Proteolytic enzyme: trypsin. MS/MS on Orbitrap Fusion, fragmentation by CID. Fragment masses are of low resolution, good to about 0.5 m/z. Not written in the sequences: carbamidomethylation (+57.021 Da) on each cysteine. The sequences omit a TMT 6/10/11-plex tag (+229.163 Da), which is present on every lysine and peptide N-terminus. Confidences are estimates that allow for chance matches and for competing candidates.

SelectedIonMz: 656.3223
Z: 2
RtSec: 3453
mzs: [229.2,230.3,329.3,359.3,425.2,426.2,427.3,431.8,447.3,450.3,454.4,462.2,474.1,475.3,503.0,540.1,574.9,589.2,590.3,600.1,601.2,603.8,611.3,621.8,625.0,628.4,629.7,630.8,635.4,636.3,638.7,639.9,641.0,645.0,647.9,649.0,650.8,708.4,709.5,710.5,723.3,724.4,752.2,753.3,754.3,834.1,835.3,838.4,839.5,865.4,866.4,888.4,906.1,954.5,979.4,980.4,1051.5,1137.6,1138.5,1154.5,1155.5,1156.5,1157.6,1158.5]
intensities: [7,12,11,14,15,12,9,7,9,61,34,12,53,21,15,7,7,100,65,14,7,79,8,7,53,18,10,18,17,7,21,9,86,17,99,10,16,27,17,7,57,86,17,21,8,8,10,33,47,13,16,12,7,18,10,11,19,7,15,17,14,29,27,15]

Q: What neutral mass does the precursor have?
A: Computed: 1310.630 Da. Method: (m/z − 1.00728) × 2.

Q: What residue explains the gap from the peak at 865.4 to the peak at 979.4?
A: Delta = 114.0; match: asparagine (N) (residue mass 114.0).

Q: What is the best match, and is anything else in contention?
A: EDDYINASR - 99%

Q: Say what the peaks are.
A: 447.3 is y4 | 723.3 is y6 | 838.4 is y7 | 474.1 is b2 | 589.2 is b3 | 752.2 is b4 | 865.4 is b5 | 979.4 is b6 | 1137.6 is b8 | 475.3 is b2 isotope

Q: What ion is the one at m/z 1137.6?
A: The ion b8 gives the peak at m/z 1137.6; it corresponds to the first 8 residues (EDDYINAS), charge 1+.

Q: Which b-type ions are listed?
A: b2, b3, b4, b5, b6 and b8.

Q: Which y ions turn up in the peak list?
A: y4, y6 and y7.

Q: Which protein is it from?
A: Tyrosine-protein phosphatase non-receptor type 11 (PAPYR_9322, A0ABQ8UDE4), residues 122 to 130.